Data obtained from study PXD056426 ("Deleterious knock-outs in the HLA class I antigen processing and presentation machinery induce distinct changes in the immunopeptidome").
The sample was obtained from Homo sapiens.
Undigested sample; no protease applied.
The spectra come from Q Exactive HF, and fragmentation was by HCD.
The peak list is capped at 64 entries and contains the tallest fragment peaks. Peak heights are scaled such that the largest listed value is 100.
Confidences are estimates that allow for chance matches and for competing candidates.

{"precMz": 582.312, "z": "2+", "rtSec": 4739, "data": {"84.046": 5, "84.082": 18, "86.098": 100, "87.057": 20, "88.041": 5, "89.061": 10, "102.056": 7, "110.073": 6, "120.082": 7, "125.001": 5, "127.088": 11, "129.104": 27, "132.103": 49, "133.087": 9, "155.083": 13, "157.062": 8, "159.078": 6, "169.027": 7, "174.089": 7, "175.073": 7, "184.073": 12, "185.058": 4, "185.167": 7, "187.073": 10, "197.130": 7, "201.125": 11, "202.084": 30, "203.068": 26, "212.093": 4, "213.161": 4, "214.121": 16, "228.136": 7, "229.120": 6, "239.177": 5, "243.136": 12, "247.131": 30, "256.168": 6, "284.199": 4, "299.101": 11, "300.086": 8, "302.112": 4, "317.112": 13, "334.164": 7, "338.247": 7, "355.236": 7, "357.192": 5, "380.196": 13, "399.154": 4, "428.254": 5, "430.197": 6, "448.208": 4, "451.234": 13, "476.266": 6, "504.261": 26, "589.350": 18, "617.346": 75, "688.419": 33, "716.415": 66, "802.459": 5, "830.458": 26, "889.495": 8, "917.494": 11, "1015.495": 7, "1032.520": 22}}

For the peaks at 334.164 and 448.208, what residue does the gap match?
Observed 114.044, residue mass 114.043, matched to asparagine (N).

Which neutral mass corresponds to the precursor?
1162.609 Da = 2 × (m/z − 1.00728).

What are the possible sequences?
  REAFLVNSDL	very strong

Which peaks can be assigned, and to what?
84.05 = Imm-E-H2O, 86.10 = Imm-L/I, 87.06 = Imm-N, 88.04 = Imm-D, 102.06 = Imm-E, 120.08 = Imm-F, 132.10 = y1, 174.09 = NS-CO internal, 175.07 = SD-CO internal, 184.07 = NS-H2O internal, 185.06 = SD-H2O internal, 185.17 = LV-CO internal, 202.08 = NS internal, 203.07 = SD internal, 213.16 = LV internal, 214.12 = VN internal, 229.12 = y2-H2O, 247.13 = y2, 299.10 = NSD-H2O internal, 317.11 = NSD internal, 334.16 = y3, 357.19 = b3, 430.20 = y4-H2O, 448.21 = y4, 476.27 = a4, 504.26 = b4, 589.35 = a5, 617.35 = b5, 688.42 = a6, 716.42 = b6, 802.46 = a7, 830.46 = b7, 889.50 = a8, 917.49 = b8, 1015.50 = b9-NH3, 1032.52 = b9